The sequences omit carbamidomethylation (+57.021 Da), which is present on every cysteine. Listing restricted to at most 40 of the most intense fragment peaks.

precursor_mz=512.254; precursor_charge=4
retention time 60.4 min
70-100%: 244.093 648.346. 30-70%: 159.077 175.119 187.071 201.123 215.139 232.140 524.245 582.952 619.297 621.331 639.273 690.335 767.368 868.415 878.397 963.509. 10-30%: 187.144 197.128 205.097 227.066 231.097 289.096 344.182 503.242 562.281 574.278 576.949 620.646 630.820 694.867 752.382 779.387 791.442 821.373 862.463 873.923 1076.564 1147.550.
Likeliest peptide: ADLGDADKIAAHTKDYEGR (confidence 0.99)
PTMs: none
Matched intensity: 48%
Backbone bonds with an ion: 13 of 18
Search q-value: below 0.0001
From protein: Propionyl-CoA carboxylase beta chain (pccB, Q5LUG0)
Precursor neutral mass: 2044.987 Da
Explained peaks: int GDA at 244.09; y7 at 868.42; b2 at 187.07; y5 at 639.27; a2 at 159.08; y4 at 524.25; y16^3 at 582.95; y2 at 232.14; y6 at 767.37; y1 at 175.12; y10^2 at 574.28; y16^2 at 873.92; y14-NH3^2 at 779.39; y11^2 at 630.82; y17^3 at 620.65; y10 at 1147.55; y8^2 at 503.24; y12^2 at 694.87; y13^2 at 752.38

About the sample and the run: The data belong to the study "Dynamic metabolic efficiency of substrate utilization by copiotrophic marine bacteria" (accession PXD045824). Species listed for the study: Alteromonas macleodii and Ruegeria pomeroyi DSS-3. Sample conditions: strain: DSS-3; material: cells; medium: glucose + acetate. For digestion, trypsin was used. Recorded on Orbitrap Fusion.